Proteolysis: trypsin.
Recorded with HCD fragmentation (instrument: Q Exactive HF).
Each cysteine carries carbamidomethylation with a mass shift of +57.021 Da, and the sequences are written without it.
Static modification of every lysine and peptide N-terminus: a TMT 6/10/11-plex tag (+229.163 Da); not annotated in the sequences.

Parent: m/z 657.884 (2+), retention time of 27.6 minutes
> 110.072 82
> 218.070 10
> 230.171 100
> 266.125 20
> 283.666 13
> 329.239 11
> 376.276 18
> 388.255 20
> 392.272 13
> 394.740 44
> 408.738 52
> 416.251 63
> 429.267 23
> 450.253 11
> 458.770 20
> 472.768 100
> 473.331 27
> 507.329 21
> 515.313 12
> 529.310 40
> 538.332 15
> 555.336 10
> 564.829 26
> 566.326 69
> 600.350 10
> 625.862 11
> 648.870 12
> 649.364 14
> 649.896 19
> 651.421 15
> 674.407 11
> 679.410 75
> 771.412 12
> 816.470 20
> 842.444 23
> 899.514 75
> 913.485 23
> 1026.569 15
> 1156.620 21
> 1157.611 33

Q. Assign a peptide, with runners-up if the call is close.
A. WPQSNPK - almost certain

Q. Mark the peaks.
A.
cleaved tag	230.17
y6	899.51
b1	416.25
y2	473.33
b5	842.44
a1	388.26
y1	376.28
precursor-NH3²⁺	649.36
precursor-H2O²⁺	648.87
y4	674.41
y6²⁺	450.25

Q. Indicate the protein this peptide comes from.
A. Apoptotic chromatin condensation inducer in the nucleus (Acin1, E9PST5), residues 1074 to 1080.